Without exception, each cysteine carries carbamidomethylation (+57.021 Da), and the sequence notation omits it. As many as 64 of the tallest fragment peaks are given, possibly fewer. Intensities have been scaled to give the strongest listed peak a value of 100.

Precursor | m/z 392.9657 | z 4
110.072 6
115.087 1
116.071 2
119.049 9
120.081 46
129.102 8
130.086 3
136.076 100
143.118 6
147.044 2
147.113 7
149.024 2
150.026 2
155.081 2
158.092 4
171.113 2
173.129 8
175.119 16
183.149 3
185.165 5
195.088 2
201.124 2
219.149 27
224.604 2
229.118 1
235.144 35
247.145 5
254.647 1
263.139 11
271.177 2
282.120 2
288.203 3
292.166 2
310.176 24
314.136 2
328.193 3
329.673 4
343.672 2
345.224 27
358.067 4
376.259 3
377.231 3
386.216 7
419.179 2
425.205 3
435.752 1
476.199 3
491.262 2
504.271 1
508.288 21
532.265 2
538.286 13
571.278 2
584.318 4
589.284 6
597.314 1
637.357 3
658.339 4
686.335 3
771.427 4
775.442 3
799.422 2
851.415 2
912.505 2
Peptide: YVLSGHHGPIYGLR
Probability correct: 99%
PTMs: none; Bonds covered: 9 of 13; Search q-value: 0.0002
Matched peaks:
ion	m/z
immonium Y	136.076
a2	235.144
y3	345.224
y4	508.288
y1	175.119
b2	263.139
LS-28 internal	173.129
immonium H	110.072
GL-28 internal	143.118
y1-17	158.092
y2	288.203
y7	775.442
LS internal	201.124
GH internal	195.088
SGHH internal	419.179
y4-17	491.262
y2-17	271.177
b8	851.415
GL internal	171.113
GP internal	155.081
SGH internal	282.120
y8	912.505
y11^2	597.314
y4^2	254.647

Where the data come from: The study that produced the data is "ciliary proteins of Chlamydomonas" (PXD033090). The sample comes from Chlamydomonas reinhardtii. Experimental condition: strain: 21gr (CC-1690, mt+); genotype: wild type; material: cilia. Proteins were cut into peptides with trypsin. Fragment spectra were generated by HCD and measured on Q Exactive HF.